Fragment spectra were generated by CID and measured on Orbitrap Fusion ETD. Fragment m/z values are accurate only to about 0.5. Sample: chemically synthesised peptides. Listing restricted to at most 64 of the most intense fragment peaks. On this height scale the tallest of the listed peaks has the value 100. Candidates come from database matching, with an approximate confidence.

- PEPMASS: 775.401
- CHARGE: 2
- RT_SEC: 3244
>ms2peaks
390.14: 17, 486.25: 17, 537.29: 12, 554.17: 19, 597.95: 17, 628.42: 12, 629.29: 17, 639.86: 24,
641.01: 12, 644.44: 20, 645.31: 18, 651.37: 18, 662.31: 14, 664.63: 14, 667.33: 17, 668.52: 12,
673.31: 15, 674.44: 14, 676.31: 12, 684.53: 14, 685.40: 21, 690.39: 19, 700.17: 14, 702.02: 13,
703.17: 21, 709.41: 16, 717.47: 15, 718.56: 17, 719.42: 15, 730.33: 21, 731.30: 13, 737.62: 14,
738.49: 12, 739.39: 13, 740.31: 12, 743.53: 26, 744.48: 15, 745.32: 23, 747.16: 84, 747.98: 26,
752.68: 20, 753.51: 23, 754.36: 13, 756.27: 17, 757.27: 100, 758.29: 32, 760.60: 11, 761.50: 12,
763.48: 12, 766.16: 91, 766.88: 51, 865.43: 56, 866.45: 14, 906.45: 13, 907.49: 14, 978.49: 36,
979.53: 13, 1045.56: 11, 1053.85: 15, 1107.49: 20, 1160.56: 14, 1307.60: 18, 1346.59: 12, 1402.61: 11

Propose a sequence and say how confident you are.
#1 EISLEIVDNFWGK (confidence 99%)

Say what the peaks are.
mz,ion
390.14,y3
537.29,y4
651.37,y5
667.33,b6-H2O
685.40,b6
865.43,y7
866.45,y7 M+1
978.49,y8
979.53,y8 M+1
1107.49,y9
1160.56,b10
1307.60,y11
1346.59,b11